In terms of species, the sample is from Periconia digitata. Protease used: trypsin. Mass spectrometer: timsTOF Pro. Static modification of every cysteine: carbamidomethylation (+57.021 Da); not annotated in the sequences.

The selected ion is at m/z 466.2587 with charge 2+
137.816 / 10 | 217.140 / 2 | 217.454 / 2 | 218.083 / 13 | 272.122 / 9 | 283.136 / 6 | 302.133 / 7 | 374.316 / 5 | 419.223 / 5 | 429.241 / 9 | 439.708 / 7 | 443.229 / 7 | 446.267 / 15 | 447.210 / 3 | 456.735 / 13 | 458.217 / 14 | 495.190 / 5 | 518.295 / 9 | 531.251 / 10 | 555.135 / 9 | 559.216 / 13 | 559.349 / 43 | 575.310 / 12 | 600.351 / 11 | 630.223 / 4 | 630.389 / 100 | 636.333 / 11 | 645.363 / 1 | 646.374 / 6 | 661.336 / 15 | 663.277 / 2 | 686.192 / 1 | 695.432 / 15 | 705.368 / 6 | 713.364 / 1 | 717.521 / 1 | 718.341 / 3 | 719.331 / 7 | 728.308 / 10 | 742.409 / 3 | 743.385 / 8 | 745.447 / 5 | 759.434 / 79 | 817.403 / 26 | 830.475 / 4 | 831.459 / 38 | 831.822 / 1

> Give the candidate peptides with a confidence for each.
TAEAIASLR (99%)

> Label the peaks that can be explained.
272.122 [int(AEA)], 302.133 [b3], 429.241 [y4-NH3], 446.267 [y4], 559.349 [y5], 630.389 [y6], 742.409 [y7-NH3], 759.434 [y7], 830.475 [y8]

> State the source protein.
ER membrane protein complex subunit 2 (PDIGIT_LOCUS14661, A0A9W4XRE0), residues 144 to 152.

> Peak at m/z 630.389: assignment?
The signal at m/z 630.389 corresponds to y6, namely the last 6 residues (AIASLR), charge 1+.

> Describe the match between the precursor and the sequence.
Calc. m/z 466.2640, error -11.4 ppm.